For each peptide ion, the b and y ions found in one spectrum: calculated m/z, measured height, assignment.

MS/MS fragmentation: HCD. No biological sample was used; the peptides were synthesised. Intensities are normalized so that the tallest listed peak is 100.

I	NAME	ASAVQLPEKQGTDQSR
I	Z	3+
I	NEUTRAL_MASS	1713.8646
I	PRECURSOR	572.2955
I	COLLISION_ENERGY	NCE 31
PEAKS
(159.076,13) "b2"
(175.119,2) "y1"
(230.114,9) "b3"
(262.151,1) "y2"
(329.182,7) "b4"
(390.210,12) "y3"
(396.186,2) "y7(2+)"
(457.241,5) "b5"
(460.233,14) "y8(2+)"
(505.237,4) "y4"
(524.755,4) "y9(2+)"
(570.325,2) "b6"
(573.281,100) "y10(2+)"
(606.284,4) "y5"
(629.823,40) "y11(2+)"
(663.306,23) "y6"
(693.852,25) "y12(2+)"
(743.386,26) "y13(2+)"
(770.884,1) "b15(2+)"
(778.905,39) "y14(2+)"
(791.364,18) "y7"
(822.421,14) "y15(2+)"
(919.459,8) "y8"
(1048.502,4) "y9"
(1145.555,35) "y10"
(1258.639,4) "y11"
(1386.697,1) "y12"

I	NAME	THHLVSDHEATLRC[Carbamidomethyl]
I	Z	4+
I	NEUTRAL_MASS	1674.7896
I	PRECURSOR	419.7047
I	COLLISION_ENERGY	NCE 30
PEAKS
(179.048,9) "y1"
(188.590,4) "b3(2+)"
(224.620,1) "y3(2+)"
(239.114,36) "b2"
(245.132,4) "b4(2+)"
(294.666,5) "b5(2+)"
(309.819,9) "b8(3+)"
(335.150,20) "y2"
(338.182,2) "b6(2+)"
(352.833,16) "b9(3+)"
(376.173,58) "b3"
(376.512,5) "b10(3+)"
(395.696,10) "b7(2+)"
(410.195,2) "b11(3+)"
(434.215,1) "y11(3+)"
(443.714,52) "y7(2+)"
(448.234,31) "y3"
(464.225,20) "b8(2+)"
(479.902,5) "y12(3+)"
(489.257,20) "b4"
(501.227,11) "y8(2+)"
(525.588,18) "y13(3+)"
(528.747,5) "b9(2+)"
(544.743,100) "y9(2+)"
(549.281,57) "y4"
(564.265,3) "b10(2+)"
(588.325,4) "b5"
(594.277,30) "y10(2+)"
(620.318,72) "y5"
(650.819,6) "y11(2+)"
(671.331,1) "b12(2+)"
(675.357,1) "b6"
(719.349,3) "y12(2+)"
(749.361,34) "y6"
(790.384,12) "b7"
(886.420,3) "y7"
(1001.447,1) "y8"
(1088.479,2) "y9"

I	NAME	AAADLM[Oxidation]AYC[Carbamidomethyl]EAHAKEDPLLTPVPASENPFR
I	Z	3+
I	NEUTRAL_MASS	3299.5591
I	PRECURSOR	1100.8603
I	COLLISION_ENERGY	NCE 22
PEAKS
(175.119,5) "y1"
(329.146,4) "b4"
(442.230,5) "b5"
(533.283,6) "y4"
(557.288,5) "y10(2+)"
(589.265,10) "b6"
(660.302,5) "b7"
(769.422,26) "y14(2+)"
(823.365,4) "b8"
(824.858,8) "b15(2+)"
(882.372,36) "b16(2+)"
(917.448,37) "y8"
(930.898,3) "b17(2+)"
(987.440,16) "b18(2+)"
(1043.982,46) "b19(2+)"
(1059.553,4) "y19(2+)"
(1094.506,61) "b20(2+)"
(1113.569,100) "y10"
(1192.567,14) "b22(2+)"
(1214.616,36) "y11"
(1239.608,5) "y22(2+)"
(1321.139,4) "y23(2+)"
(1327.700,9) "y12"
(1356.658,4) "y24(2+)"
(1537.837,12) "y14"

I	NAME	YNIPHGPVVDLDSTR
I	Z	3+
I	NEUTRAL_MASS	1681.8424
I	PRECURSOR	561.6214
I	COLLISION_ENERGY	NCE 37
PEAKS
(175.119,31) "y1"
(276.167,5) "y2"
(278.114,88) "b2"
(363.199,92) "y3"
(391.198,10) "b3"
(478.226,73) "y4"
(501.267,6) "y9(2+)"
(591.310,77) "y5"
(598.307,36) "y11(2+)"
(625.309,5) "b5"
(646.833,10) "y12(2+)"
(682.331,8) "b6"
(703.375,7) "y13(2+)"
(706.337,100) "y6"
(805.405,34) "y7"
(878.452,14) "b8"
(904.473,10) "y8"
(1001.526,39) "y9"
(1058.548,80) "y10"
(1092.547,8) "b10"
(1195.607,11) "y11"
(1292.659,8) "y12"

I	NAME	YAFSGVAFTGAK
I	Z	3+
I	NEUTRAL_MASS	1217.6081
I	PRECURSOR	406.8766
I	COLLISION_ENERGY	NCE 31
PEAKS
(147.113,93) "y1"
(218.150,27) "y2"
(235.108,100) "b2"
(275.171,54) "y3"
(376.219,50) "y4"
(382.176,7) "b3"
(523.287,29) "y5"
(526.230,28) "b5"
(594.325,32) "y6"
(625.298,5) "b6"

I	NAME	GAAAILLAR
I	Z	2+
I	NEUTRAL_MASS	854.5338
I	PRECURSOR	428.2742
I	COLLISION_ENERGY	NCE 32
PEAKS
(129.066,27) "b2"
(175.119,24) "y1"
(200.103,60) "b3"
(236.666,5) "y4(2+)"
(246.156,12) "y2"
(271.140,26) "b4"
(359.240,42) "y3"
(384.224,7) "b5"
(472.324,100) "y4"
(585.408,74) "y5"
(656.445,56) "y6"
(727.482,31) "y7"

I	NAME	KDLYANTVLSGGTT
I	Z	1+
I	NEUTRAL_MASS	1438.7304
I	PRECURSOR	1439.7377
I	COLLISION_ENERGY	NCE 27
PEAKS
(591.314,10) "b5"
(705.357,16) "b6"
(806.404,21) "b7"
(905.473,92) "b8"
(920.468,6) "y10"
(1018.557,100) "b9"
(1105.589,64) "b10"
(1162.610,19) "b11"
(1219.632,21) "b12"
(1320.679,48) "b13"

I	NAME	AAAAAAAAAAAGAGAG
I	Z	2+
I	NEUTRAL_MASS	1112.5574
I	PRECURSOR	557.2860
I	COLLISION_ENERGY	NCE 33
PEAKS
(143.081,55) "b2"
(147.076,44) "y2"
(204.098,28) "y3"
(214.119,96) "b3"
(275.135,22) "y4"
(285.156,86) "b4"
(332.156,15) "y5"
(356.193,100) "b5"
(403.194,18) "y6"
(427.230,91) "b6"
(498.267,82) "b7"
(569.304,77) "b8"
(640.341,66) "b9"
(711.378,49) "b10"
(782.416,14) "b11"
(839.437,28) "b12"

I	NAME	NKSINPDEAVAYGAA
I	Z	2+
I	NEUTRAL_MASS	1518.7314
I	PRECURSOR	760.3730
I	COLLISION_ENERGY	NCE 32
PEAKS
(161.092,56) "y2"
(218.114,51) "y3"
(243.145,19) "b2"
(330.177,16) "b3"
(381.177,23) "y4"
(449.717,42) "b8(2+)"
(485.235,62) "b9(2+)"
(534.770,34) "b10(2+)"
(557.304,34) "b5"
(570.288,31) "b11(2+)"
(898.427,21) "b8"
(969.464,100) "b9"
(1068.532,33) "b10"
(1139.569,80) "b11"

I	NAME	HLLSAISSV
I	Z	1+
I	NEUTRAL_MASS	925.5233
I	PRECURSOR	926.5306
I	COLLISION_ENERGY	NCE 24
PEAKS
(251.150,15) "b2"
(364.234,20) "b3"
(451.266,11) "b4"
(522.303,36) "b5"
(563.304,2) "y6"
(635.388,100) "b6"
(676.388,18) "y7"
(722.420,40) "b7"
(789.472,4) "y8"
(809.452,34) "b8"

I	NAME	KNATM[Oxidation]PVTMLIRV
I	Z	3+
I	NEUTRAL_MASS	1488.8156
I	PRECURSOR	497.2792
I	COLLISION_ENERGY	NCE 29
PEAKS
(118.086,17) "y1"
(274.187,4) "y2"
(281.636,12) "b5(2+)"
(330.163,2) "b6(2+)"
(379.697,3) "b7(2+)"
(387.271,10) "y3"
(415.230,4) "b4"
(430.221,11) "b8(2+)"
(464.786,4) "y8(2+)"
(500.355,18) "y4"
(538.304,2) "y9(2+)"
(562.265,60) "b5"
(624.346,2) "y11(2+)"
(631.396,21) "y5"
(686.876,2) "b12(2+)"
(732.444,100) "y6"
(758.387,3) "b7"
(831.512,3) "y7"
(859.434,2) "b8"
(928.565,6) "y8"

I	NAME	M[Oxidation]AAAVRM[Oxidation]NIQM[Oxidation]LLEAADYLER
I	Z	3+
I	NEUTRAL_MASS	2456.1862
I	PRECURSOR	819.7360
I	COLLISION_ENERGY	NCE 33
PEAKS
(175.119,28) "y1"
(219.080,40) "b2"
(290.117,19) "b3"
(361.154,14) "b4"
(439.205,12) "b8(2+)"
(495.747,12) "b9(2+)"
(559.776,33) "b10(2+)"
(580.309,47) "y4"
(616.324,10) "b6"
(633.294,51) "b11(2+)"
(689.836,13) "b12(2+)"
(695.336,23) "y5"
(766.373,31) "y6"
(837.410,57) "y7"
(966.453,100) "y8"
(990.486,26) "b9"
(1079.537,62) "y9"
(1118.545,14) "b10"
(1192.621,18) "y10"

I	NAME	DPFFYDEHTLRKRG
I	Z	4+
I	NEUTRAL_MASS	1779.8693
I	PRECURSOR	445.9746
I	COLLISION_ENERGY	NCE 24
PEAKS
(213.087,18) "b2"
(289.847,5) "y7(3+)"
(315.214,1) "y5(2+)"
(332.861,28) "y8(3+)"
(360.155,10) "b3"
(365.738,9) "y6(2+)"
(371.204,4) "y9(3+)"
(425.558,47) "y10(3+)"
(434.267,13) "y7(2+)"
(474.581,85) "y11(3+)"
(498.789,18) "y8(2+)"
(507.224,3) "b4"
(523.604,63) "y12(3+)"
(555.955,10) "y13(3+)"
(556.302,56) "y9(2+)"
(637.834,100) "y10(2+)"
(670.287,4) "b5"
(711.368,28) "y11(2+)"
(784.902,2) "y12(2+)"
(785.314,2) "b6"

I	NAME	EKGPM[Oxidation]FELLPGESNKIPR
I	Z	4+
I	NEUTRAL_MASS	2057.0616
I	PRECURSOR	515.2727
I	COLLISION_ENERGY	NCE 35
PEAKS
(175.119,5) "y1"
(257.179,1) "y4(2+)"
(258.145,1) "b2"
(272.172,20) "y2"
(315.166,1) "b3"
(333.186,7) "y9(3+)"
(357.716,2) "y6(2+)"
(385.256,8) "y3"
(412.219,1) "b4"
(418.186,1) "b7(2+)"
(422.238,2) "y7(2+)"
(450.749,11) "y8(2+)"
(474.728,1) "b8(2+)"
(499.275,100) "y9(2+)"
(513.351,4) "y4"
(555.817,8) "y10(2+)"
(559.254,1) "b5"
(612.359,2) "y11(2+)"
(627.394,3) "y5"
(706.323,1) "b6"
(714.426,8) "y6"
(835.365,2) "b7"
(843.468,3) "y7"
(900.490,11) "y8"
(948.450,2) "b8"
(997.543,10) "y9"